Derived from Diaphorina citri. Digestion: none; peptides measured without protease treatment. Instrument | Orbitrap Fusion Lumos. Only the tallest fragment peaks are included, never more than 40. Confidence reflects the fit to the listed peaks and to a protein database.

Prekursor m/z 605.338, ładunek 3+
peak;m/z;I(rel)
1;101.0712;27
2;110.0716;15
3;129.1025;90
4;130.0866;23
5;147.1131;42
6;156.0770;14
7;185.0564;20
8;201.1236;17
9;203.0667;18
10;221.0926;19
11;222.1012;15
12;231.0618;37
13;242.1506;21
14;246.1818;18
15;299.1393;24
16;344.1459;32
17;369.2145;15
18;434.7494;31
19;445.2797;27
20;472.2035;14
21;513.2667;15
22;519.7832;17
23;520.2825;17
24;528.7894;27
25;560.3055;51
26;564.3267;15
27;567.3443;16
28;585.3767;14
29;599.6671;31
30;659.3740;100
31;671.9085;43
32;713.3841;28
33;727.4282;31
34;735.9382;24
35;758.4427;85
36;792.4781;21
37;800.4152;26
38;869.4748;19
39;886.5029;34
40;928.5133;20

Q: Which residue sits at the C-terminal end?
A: K, lysine.

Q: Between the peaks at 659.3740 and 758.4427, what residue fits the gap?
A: The residue matching the gap of 99.0687 is valine (V), residue mass 99.0684.

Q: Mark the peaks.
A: immonium Q at 101.0712; y1-H2O at 129.1025; y1-NH3 at 130.0866; y1 at 147.1131; int. LS at 201.1236; a2 at 203.0667; b2 at 231.0618; int. LQ at 242.1506; y2 at 246.1818; b3 at 344.1459; y8-H2O++ at 434.7494; y4 at 445.2797; b4 at 472.2035; b9-H2O++ at 519.7832; b9-H2O++ isotope at 520.2825; b9++ at 528.7894; y5 at 560.3055; parent-NH3+++ at 599.6671; y6 at 659.3740; y12++ at 671.9085; b6 at 713.3841; y13-NH3++ at 727.4282; y13++ at 735.9382; y7 at 758.4427; y14++ at 792.4781; b7 at 800.4152; y8-NH3 at 869.4748; y8 at 886.5029; b8 at 928.5133

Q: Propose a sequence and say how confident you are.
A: DDLQKLSKQVVDQAVK
Certainty: confident, 99%
Not ruled out: nothing close

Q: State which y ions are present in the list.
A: y1, y2, y4, y5, y6, y7, y8, y12, y13 and y14.

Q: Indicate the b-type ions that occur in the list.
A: b2, b3, b4, b6, b7, b8 and b9.